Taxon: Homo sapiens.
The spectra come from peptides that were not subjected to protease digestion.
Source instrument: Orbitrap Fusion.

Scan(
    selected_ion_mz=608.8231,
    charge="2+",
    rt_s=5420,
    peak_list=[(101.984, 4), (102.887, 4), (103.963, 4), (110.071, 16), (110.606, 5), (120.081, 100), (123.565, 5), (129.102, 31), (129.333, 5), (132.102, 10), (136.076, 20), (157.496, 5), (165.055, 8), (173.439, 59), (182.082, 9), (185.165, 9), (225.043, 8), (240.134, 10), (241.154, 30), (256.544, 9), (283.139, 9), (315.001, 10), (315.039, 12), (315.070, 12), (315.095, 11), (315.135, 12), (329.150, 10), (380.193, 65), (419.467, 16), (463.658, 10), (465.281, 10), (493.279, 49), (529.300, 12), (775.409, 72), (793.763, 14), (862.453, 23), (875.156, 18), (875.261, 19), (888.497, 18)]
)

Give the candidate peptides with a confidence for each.
LEHLPANLFY
Confidence in the match: 99%
Runners-up: none

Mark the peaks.
imm H at 110.071, imm F at 120.081, imm Y at 136.076, y1 at 182.082, int(PAN) at 283.139, y2 at 329.150, b3 at 380.193, a4 at 465.281, b4 at 493.279, b7 at 775.409, b8 at 888.497

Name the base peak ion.
Ion imm F is the peak at m/z 120.081: the immonium ion of phenylalanine.

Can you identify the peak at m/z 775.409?
For m/z 775.409, the assignment is b7: the first 7 residues (LEHLPAN), charge 1+.

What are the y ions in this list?
y1 and y2.

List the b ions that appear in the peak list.
b3, b4, b7 and b8.